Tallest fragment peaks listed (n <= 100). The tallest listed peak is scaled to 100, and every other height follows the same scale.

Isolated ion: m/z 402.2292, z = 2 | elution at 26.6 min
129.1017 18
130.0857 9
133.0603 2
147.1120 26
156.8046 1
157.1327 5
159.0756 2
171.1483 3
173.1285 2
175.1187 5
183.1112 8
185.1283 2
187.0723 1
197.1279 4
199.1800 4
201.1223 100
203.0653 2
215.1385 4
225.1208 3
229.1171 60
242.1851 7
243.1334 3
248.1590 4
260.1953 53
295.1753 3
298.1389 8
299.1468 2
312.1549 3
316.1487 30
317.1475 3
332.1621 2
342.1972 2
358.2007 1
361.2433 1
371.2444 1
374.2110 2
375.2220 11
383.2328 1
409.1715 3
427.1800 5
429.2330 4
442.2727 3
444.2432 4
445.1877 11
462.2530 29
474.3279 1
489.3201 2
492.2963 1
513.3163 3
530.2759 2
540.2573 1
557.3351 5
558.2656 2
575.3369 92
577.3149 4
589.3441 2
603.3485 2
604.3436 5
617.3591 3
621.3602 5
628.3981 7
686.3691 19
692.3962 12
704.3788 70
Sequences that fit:
- VELSDLK: 99%
Modified residues: none
Formula: C35H62N8O13
Backbone bonds with an ion: 6 of 6
Neutral mass: 802.444 Da
Marked peaks: y1-H2O 129.1017 | y1-NH3 130.0857 | y1 147.1120 | a2 201.1223 | internal SD 203.0653 | internal EL-CO 215.1385 | internal EL-H2O 225.1208 | b2 229.1171 | y2-H2O 242.1851 | internal EL 243.1334 | y2 260.1953 | internal LSD-H2O 298.1389 | internal LSD 316.1487 | b3 342.1972 | y3 375.2220 | b4 429.2330 | y4-H2O 444.2432 | internal ELSD 445.1877 | y4 462.2530 | y5 575.3369 | y6-H2O 686.3691 | y6 704.3788

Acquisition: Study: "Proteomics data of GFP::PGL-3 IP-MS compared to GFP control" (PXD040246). Species sampled: Caenorhabditis elegans. Conditions of this sample: material: embryos; treatment: heat stress (26 °C); extract: GFP-Trap immunoprecipitation. Proteins were cut into peptides with trypsin. The mass spectrometer used was Orbitrap Exploris 480, with HCD as the fragmentation method.